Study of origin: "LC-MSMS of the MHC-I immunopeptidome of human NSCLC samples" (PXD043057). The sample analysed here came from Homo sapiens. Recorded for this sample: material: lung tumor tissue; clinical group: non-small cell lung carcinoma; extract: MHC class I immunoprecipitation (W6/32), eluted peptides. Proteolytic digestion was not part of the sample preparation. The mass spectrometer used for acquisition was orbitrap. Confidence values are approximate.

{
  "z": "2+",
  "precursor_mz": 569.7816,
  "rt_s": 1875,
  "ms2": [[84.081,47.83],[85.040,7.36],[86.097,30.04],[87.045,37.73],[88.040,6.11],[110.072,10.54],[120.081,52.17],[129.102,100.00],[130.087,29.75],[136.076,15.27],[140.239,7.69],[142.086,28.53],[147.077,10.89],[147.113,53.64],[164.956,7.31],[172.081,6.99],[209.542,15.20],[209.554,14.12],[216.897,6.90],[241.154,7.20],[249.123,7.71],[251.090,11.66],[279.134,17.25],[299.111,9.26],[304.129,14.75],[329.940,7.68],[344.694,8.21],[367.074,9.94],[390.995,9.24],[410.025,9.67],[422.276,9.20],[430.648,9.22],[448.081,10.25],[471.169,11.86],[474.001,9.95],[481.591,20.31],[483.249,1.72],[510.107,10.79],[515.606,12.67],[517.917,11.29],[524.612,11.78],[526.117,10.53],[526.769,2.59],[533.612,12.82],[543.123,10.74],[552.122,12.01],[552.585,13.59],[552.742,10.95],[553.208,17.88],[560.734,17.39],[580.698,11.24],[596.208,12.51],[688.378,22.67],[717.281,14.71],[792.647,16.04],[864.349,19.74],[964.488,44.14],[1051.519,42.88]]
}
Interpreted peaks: {"y1 +K": 147.11, "y3 +FK": 422.28, "y5 +HE": 688.38, "y5²⁺": 344.69, "y7 +FE": 964.49, "y8 +S": 1051.52, "b6": 717.28, "b7 +F": 864.35, "y1-H2O": 129.10, "y1-NH3": 130.09, "b3-H2O": 304.13, "a2": 147.08, "imm. K-NH3": 84.08, "imm. H": 110.07, "imm. F": 120.08}
Peptide call: SSFEHEFKK [0.99]
Bonds covered: 6 of 8; Species: Homo sapiens; Order not shown by the fragments: F3-E4, H5-E6